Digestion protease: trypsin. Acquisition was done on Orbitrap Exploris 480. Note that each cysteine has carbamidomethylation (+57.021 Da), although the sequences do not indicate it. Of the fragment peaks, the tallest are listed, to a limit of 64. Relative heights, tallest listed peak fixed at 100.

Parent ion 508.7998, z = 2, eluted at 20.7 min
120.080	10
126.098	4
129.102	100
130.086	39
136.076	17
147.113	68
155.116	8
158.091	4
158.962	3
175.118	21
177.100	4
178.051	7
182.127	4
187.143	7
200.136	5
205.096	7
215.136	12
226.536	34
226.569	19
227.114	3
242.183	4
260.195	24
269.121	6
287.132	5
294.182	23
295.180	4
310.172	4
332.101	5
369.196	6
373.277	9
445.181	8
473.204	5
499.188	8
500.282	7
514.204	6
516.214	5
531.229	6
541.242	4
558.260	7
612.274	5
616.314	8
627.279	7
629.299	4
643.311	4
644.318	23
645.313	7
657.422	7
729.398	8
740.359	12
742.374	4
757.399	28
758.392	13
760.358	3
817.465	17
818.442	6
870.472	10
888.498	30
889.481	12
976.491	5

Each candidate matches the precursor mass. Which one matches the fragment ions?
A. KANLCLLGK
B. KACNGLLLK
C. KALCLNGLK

Selected: B, KACNGLLLK.

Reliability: 0.99
Fragment annotation: 129.102 y1-H2O, 130.086 y1-NH3, 147.113 y1, 182.127 b2-H2O, 200.136 b2, 242.183 y2-H2O, 260.195 y2, 332.101 internal-CNG, 373.277 y3, 445.181 internal-CNGL, 500.282 p-NH3^2, 514.204 b5-NH3, 531.229 b5, 627.279 b6-NH3, 644.318 b6, 657.422 y6, 740.359 b7-NH3, 757.399 b7, 817.465 y7, 870.472 b8, 888.498 y8